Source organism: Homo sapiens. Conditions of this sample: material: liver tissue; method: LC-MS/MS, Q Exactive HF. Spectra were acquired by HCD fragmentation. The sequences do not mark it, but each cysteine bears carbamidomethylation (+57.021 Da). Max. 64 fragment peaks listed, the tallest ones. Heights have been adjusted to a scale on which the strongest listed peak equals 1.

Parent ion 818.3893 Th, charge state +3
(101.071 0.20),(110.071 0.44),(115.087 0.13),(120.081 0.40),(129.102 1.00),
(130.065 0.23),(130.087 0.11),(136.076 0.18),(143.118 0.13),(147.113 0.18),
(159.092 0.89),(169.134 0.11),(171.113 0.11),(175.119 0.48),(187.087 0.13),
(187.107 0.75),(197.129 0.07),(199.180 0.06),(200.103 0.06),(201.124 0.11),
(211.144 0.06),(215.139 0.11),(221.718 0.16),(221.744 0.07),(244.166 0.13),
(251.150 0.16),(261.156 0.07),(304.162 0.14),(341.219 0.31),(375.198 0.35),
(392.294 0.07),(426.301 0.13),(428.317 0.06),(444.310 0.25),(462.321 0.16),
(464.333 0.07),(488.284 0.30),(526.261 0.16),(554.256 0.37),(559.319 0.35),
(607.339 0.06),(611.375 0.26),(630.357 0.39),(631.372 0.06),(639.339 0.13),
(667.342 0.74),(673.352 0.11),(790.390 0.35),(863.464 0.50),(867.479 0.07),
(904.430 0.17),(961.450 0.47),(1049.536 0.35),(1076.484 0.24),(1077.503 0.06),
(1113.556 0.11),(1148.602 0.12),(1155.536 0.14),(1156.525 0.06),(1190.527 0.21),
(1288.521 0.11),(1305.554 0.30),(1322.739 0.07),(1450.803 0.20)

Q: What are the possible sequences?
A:
1) SDTLHLPVWVDNDGNCAALAER | 0.99

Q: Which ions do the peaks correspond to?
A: 110.07 H immonium | 159.09 W immonium | 169.13 internal-PV-28 | 175.12 y1 | 197.13 internal-PV | 211.14 internal-LP | 215.14 internal-TL | 251.15 internal-LH | 304.16 y2 | 375.20 y3 | 488.28 y4 | 526.26 a5 | 554.26 b5 | 559.32 y5 | 630.36 y6 | 667.34 b6 | 790.39 y7 | 863.46 b8 | 904.43 y8 | 961.45 y9 | 1049.54 b9 | 1076.48 y10 | 1148.60 b10 | 1190.53 y11 | 1288.52 y12-17 | 1305.55 y12

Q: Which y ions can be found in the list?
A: y1, y2, y3, y4, y5, y6, y7, y8, y9, y10, y11 and y12.